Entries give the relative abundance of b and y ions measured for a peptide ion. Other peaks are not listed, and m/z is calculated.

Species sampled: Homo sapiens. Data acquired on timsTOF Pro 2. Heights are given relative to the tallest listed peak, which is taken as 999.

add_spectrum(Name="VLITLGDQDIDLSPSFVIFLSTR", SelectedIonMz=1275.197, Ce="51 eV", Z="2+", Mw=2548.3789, peak_mz=np.array([363.199,476.283,540.376,623.351,712.424,736.435,955.509,1068.594,1166.657,1183.620,1253.689,1296.705,1366.773,1383.737,1481.800]), rel_int=np.array([472,490,436,436,182,654,726,400,636,999,763,854,545,799,418]), assignment=["y3","y4","b5","y5","b7","y6","b9","b10","y10","b11","y11","b12","y12","b13","y13"])

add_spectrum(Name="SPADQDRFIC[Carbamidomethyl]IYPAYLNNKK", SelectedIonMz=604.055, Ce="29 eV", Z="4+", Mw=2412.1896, peak_mz=np.array([389.251,474.269,503.294,515.751,595.767,616.378,779.441,850.478,947.531,1030.495,1110.594,1190.526]), rel_int=np.array([999,247,406,485,247,851,119,425,583,623,445,148]), assignment=["y3","y8++","y4","b9++","b10++","y5","y6","y7","y8","b9","y9","b10"])

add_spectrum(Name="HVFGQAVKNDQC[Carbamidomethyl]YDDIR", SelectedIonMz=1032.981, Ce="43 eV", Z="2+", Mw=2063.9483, peak_mz=np.array([288.203,403.230,441.224,640.320,969.409,1198.479,1326.574]), rel_int=np.array([999,328,357,471,143,428,300]), assignment=["y2","y3","b4","b6","y7","y9","y10"])

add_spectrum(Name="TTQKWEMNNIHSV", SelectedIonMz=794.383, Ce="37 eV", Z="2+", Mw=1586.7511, peak_mz=np.array([342.177,455.261,459.256,569.304,645.336,683.347,774.378,814.388,905.419,943.430,1019.461,1129.510,1133.504,1246.589,1257.604]), rel_int=np.array([886,792,698,189,999,773,811,490,189,434,189,189,207,434,603]), assignment=["y3","y4","b4","y5","b5","y6","b6","y7","b7","y8","b8","y9","b9","b10","y10"])

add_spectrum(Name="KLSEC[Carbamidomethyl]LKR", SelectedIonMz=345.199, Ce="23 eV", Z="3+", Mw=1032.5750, peak_mz=np.array([288.668,303.214,353.189,416.298,576.329,705.371,792.403]), rel_int=np.array([847,593,711,999,423,203,931]), assignment=["y4++","y2","y5++","y3","y4","y5","y6"])

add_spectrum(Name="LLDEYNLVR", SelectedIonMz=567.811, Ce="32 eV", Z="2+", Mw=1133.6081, peak_mz=np.array([227.175,342.202,471.245,501.314,664.378,793.420,908.447,1021.531]), rel_int=np.array([267,376,356,257,999,594,475,465]), assignment=["b2","b3","b4","y4","y5","y6","y7","y8"])

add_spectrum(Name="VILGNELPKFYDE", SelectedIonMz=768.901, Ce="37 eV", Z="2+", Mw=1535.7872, peak_mz=np.array([383.265,426.151,626.351,739.435,798.367,911.451,1040.494,1211.558,1274.714]), rel_int=np.array([136,999,469,284,530,296,123,123,123]), assignment=["b4","y3","b6","b7","y6","y7","y8","y10","b11"])

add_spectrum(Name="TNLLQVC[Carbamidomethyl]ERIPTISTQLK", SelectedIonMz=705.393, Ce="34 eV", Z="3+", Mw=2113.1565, peak_mz=np.array([216.098,329.182,388.255,442.266,444.263,489.303,570.325,576.335,643.377,689.419,723.393,772.927,790.467,829.424,836.956,887.520,893.498,950.040,1000.604,1114.567,1538.836]), rel_int=np.array([173,773,386,813,746,306,306,853,866,586,999,999,146,466,773,466,906,586,173,426,573]), assignment=["b2","b3","y3","b4","y8++","y4","b5","y5","y11++","y6","y12++","y13++","y7","b7","y14++","y8","y15++","y16++","y9","b9","b13"])

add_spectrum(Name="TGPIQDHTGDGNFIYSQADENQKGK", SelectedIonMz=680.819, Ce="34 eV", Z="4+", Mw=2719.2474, peak_mz=np.array([256.129,409.704,445.222,511.731,552.768,574.331,597.263,634.299,670.797,690.841,703.373,764.376,818.400,821.397,850.405,852.387,889.437,907.421,986.456,1017.496,1022.454,1104.528,1267.591,1340.587]), rel_int=np.array([98,500,685,480,901,999,431,401,401,118,225,891,108,98,108,411,500,108,215,255,245,235,215,333]), assignment=["b3","y7++","y8++","b10++","y10++","y5","b12++","y11++","b13++","y12++","y6","y13++","y7","y14++","b8","b16++","y8","y16++","y18++","y9","b10","y10","y11","b13"])

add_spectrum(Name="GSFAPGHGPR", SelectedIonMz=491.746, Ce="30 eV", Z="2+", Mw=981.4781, peak_mz=np.array([292.129,329.193,363.166,466.252,523.274,620.326,691.363,838.432]), rel_int=np.array([109,96,135,118,288,999,92,118]), assignment=["b3","y3","b4","y4","y5","y6","y7","y8"])